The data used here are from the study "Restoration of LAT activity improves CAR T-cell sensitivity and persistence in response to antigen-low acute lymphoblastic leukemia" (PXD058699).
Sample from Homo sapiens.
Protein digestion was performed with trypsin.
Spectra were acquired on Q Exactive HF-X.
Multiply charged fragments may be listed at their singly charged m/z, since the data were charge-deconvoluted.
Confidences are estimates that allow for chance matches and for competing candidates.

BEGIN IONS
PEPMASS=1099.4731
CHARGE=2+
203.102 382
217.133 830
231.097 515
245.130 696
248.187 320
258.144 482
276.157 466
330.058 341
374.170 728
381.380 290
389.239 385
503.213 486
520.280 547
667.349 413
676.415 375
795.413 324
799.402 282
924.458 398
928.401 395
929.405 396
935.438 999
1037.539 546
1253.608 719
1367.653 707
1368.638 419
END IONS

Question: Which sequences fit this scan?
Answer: TEPFEENS(ph)FLEQFMIEK
How sure: 99%

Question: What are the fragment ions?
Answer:
ion	m/z
y15-98(2+)	935.438
int. PF-28	217.133
int. EPF	374.170
y10-98	1253.608
y11-98	1367.653
int. PF	245.130
y4	520.280
y8	1037.539
b2	231.097
int. EPFE	503.213
y2-18	258.144
y2	276.157
y5	667.349
y7	924.458
y3	389.239
a2	203.102
y6	795.413

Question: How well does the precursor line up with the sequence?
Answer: The theoretical m/z is 1099.4736, which gives an error of -0.5 ppm.